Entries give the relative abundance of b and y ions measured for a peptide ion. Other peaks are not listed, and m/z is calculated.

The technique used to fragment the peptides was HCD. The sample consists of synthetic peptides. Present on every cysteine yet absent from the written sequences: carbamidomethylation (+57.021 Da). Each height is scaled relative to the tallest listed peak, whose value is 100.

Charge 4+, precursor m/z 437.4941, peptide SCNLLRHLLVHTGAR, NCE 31
404.2252, 100 [y4]
500.6354, 80 [y13+++]
541.2841, 71 [y5]
554.3082, 55 [b9++]
271.1457, 53 [y5++]
640.3525, 46 [y6]
303.1775, 38 [y3]
553.9790, 36 [y14+++]
248.0699, 33 [b2]
497.7662, 22 [b8++]
636.8860, 21 [y11++]
462.6211, 20 [y12+++]
753.4366, 20 [y7]
424.9264, 16 [y11+++]
175.1190, 15 [y1]
320.6799, 13 [y6++]
441.2242, 12 [b7++]
751.4064, 11 [b13++]
502.2934, 10 [y9++]
881.4410, 10 [b7]
433.7640, 9 [y8++]
580.3440, 9 [y10++]
693.4280, 9 [y12++]
377.2219, 8 [y7++]
362.1129, 8 [b3]
202.6162, 8 [y4++]
603.8424, 6 [b10++]
750.4495, 5 [y13++]
246.1561, 4 [y2]
744.3821, 3 [b6]
866.5207, 3 [y8]
1206.6776, 3 [b10]
475.1969, 2 [b4]
387.2318, 2 [y10+++]

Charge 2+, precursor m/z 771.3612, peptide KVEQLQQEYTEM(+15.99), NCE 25
166.0532, 100 [y1]
396.1435, 55 [y3]
295.0958, 44 [y2]
1146.5790, 37 [b9]
983.5156, 30 [b8]
726.4145, 24 [b6]
559.2068, 24 [y4]
598.3559, 23 [b5]
1247.6266, 23 [b10]
854.4730, 17 [b7]
816.3080, 12 [y6]
357.2133, 10 [b3]
1376.6692, 10 [b11]
624.3170, 9 [b10++]
688.2495, 8 [y5]
485.2718, 7 [b4]
944.3666, 7 [y7]
492.2614, 6 [b8++]
228.1707, 4 [b2]
573.7931, 4 [b9++]
688.8383, 4 [b11++]
1057.4507, 4 [y8]
1185.5093, 2 [y9]
1314.5519, 1 [y10]
427.7402, 1 [b7++]

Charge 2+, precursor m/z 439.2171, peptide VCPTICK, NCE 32
618.3279, 100 [y5]
307.1435, 53 [y2]
260.1064, 28 [b2]
420.2275, 26 [y3]
521.2752, 15 [y4]
309.6676, 12 [y5++]
389.6830, 8 [y6++]
147.1128, 6 [y1]
778.3586, 6 [y6]
357.1591, 1 [b3]

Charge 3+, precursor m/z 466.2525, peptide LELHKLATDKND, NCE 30
134.0448, 100 [y1]
243.1339, 39 [b2]
642.3331, 33 [y11++]
577.8118, 33 [y10++]
521.2698, 32 [y9++]
491.2096, 29 [y4]
776.3785, 19 [y7]
904.4734, 17 [y8]
248.0877, 12 [y2]
663.2944, 10 [y6]
376.1827, 9 [y3]

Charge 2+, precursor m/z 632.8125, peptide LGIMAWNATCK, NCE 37
850.3876, 100 [y7]
307.1435, 93 [y2]
171.1128, 83 [b2]
779.3505, 76 [y6]
981.4281, 71 [y8]
593.2712, 71 [y5]
408.1911, 70 [y3]
479.2282, 64 [y4]
284.1969, 57 [b3]
147.1128, 52 [y1]
1151.5336, 17 [y10]

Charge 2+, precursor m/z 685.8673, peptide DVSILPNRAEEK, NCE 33
843.4319, 100 [y7]
956.5160, 51 [y8]
302.1347, 42 [b3]
147.1128, 30 [y1]
215.1026, 27 [b2]
578.8196, 19 [y10++]
1156.6321, 17 [y10]
422.2196, 16 [y7++]
478.7616, 13 [y8++]
1069.6000, 13 [y9]
415.2187, 12 [b4]
628.3539, 8 [y11++]
276.1554, 8 [y2]
1095.5793, 7 [b10]
746.3792, 6 [y6]
1224.6219, 6 [b11]